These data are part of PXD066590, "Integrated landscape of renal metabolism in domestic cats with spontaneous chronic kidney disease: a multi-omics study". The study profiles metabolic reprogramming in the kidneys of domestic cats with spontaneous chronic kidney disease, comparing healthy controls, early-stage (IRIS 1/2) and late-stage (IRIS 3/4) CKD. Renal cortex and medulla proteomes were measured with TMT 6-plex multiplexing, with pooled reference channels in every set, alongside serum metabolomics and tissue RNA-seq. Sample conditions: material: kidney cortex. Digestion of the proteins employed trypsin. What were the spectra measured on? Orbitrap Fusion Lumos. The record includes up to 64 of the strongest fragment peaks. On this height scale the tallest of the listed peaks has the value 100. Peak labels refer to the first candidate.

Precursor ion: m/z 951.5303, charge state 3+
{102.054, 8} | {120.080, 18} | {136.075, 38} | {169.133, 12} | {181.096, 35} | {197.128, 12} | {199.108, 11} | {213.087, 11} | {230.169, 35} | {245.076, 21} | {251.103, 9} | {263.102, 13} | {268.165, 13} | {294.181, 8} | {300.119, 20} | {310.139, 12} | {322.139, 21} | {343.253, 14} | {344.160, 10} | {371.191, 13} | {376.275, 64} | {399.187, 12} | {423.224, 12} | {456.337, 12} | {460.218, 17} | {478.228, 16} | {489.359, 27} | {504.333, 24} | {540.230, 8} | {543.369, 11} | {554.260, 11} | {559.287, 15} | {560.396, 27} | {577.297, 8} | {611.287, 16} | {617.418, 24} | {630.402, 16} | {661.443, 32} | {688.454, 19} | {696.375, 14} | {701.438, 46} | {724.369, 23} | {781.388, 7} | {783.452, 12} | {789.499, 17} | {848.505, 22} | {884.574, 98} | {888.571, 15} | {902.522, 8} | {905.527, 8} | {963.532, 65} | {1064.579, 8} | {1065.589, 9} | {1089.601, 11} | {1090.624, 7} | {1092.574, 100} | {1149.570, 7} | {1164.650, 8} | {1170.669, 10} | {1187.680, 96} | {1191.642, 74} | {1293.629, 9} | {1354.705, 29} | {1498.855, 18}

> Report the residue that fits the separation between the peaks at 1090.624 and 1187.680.
Gap 97.056: proline (P), residue mass 97.053.

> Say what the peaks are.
{"1092.574": "b8", "1187.680": "y9", "1191.642": "b9", "963.532": "b7", "376.275": "y1", "701.438": "b5", "136.075": "imm Y", "181.096": "internal PT-H2O", "230.169": "whole tag", "661.443": "y4", "1354.705": "b10", "489.359": "y2", "560.396": "y3", "848.505": "b6", "245.076": "internal DE", "300.119": "internal PSD", "1498.855": "y12", "120.080": "imm F", "789.499": "y5", "630.402": "b4", "888.571": "y6", "343.253": "b1", "263.102": "internal FD", "399.187": "internal PSDV", "456.337": "b2", "199.108": "internal PT", "543.369": "b3", "1065.589": "a8 13C", "102.054": "imm E", "1064.579": "a8", "1090.624": "y8"}

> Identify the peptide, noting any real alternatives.
[+229.1629]-LLSSAFDEVYPTLPSDVQTAIK[+229.1629]
Est. probability: 99%
Other candidates: none close

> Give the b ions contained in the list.
b1, b2, b3, b4, b5, b6, b7, b8, b9 and b10.

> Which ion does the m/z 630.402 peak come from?
m/z 630.402 corresponds to b4, i.e. the first 4 residues (LLSS), charge 1+.